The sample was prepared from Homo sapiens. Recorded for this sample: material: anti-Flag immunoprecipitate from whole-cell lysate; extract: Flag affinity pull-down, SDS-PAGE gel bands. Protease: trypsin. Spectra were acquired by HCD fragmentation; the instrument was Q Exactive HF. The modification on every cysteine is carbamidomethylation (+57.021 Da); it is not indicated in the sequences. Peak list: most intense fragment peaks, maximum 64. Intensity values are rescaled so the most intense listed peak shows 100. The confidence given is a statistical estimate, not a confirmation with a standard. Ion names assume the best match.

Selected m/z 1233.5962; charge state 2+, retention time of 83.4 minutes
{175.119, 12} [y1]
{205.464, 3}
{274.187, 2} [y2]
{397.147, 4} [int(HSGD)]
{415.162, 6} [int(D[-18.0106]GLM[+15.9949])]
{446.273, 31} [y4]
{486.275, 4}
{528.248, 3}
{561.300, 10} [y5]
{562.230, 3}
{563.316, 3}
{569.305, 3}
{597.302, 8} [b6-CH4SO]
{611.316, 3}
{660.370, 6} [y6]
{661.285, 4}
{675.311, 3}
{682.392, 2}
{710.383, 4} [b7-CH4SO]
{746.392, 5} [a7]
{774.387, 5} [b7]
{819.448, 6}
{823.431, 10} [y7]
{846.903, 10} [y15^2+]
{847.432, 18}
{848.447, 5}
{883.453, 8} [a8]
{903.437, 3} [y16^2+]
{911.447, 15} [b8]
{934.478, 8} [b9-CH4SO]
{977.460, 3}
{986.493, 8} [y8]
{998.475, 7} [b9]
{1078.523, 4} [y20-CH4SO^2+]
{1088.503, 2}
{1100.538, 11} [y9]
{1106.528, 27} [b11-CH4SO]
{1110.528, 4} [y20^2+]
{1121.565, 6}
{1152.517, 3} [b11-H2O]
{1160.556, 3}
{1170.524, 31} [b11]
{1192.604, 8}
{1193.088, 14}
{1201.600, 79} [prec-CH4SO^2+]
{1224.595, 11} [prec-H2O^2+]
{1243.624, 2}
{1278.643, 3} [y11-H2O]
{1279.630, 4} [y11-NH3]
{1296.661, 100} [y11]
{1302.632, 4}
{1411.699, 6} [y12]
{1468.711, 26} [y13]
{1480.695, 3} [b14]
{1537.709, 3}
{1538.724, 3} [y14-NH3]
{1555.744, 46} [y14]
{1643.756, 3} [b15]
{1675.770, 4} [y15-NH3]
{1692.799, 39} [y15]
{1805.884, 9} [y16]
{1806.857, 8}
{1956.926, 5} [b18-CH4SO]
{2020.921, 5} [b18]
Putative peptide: FVD[-18.0106]GLM[+15.9949]IHSGDPVNYYVDTAVR 85%
Precursor error: +3.8 ppm
Explained intensity: 84%
Cleavages seen: 15 of 21
From protein: Small ribosomal subunit protein uS3 (RPS3, P23396)
Location: 152-173
Organism: Homo sapiens
Measured neutral mass: 2465.178 Da
Order not fixed by the main ion series: F1-V2, D3-M6, P12-V13, T19-A20